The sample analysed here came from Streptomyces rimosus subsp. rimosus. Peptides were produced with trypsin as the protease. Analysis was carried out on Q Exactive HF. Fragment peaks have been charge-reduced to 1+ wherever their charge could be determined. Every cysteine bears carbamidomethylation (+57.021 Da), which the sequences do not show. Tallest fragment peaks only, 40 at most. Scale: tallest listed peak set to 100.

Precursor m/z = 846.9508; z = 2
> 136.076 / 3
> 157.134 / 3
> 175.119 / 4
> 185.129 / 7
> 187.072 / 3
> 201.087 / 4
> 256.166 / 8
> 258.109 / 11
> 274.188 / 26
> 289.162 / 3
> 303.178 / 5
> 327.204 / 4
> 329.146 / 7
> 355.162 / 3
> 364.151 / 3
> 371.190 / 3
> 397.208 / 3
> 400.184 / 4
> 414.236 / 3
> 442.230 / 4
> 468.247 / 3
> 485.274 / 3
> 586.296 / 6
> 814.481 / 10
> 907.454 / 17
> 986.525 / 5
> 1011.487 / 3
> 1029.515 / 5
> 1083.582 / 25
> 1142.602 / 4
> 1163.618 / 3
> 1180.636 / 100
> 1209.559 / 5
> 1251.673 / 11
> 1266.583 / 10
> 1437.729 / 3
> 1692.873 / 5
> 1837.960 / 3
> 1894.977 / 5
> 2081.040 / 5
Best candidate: LAAGEAPPGDAQLIDVR
ID confidence: firm, 99%
Molecular formula: C73H121N21O25
Theoretical neutral mass: 1691.8842 Da
Intensity explained: 70%
Bond coverage: 9 of 16
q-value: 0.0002
Protein: Beta-lactamase hydrolase-like protein (blh, A0ABY3Z540)
Taxon: Streptomyces rimosus
Stretches of unproven order: L1-A2, G4-E5, G9-D10, A11-D15
Annotation:
> 136.076 / 3 n/a
> 157.134 / 3 a(2)
> 175.119 / 4 y(1)
> 185.129 / 7 b(2)
> 187.072 / 3 int. GE
> 201.087 / 4 int. EA
> 256.166 / 8 b(3)
> 258.109 / 11 int. AGE
> 274.188 / 26 y(2)
> 289.162 / 3 n/a
> 303.178 / 5 n/a
> 327.204 / 4 n/a
> 329.146 / 7 int. AAGE
> 355.162 / 3 int. GEAP
> 364.151 / 3 n/a
> 371.190 / 3 n/a
> 397.208 / 3 n/a
> 400.184 / 4 n/a
> 414.236 / 3 a(5)
> 442.230 / 4 b(5)
> 468.247 / 3 n/a
> 485.274 / 3 y(4)-NH3
> 586.296 / 6 n/a
> 814.481 / 10 y(7)
> 907.454 / 17 n/a
> 986.525 / 5 y(9)
> 1011.487 / 3 n/a
> 1029.515 / 5 n/a
> 1083.582 / 25 y(10)
> 1142.602 / 4 n/a
> 1163.618 / 3 y(11)-NH3
> 1180.636 / 100 y(11)
> 1209.559 / 5 n/a
> 1251.673 / 11 y(12)
> 1266.583 / 10 n/a
> 1437.729 / 3 y(14)
> 1692.873 / 5 n/a
> 1837.960 / 3 n/a
> 1894.977 / 5 n/a
> 2081.040 / 5 n/a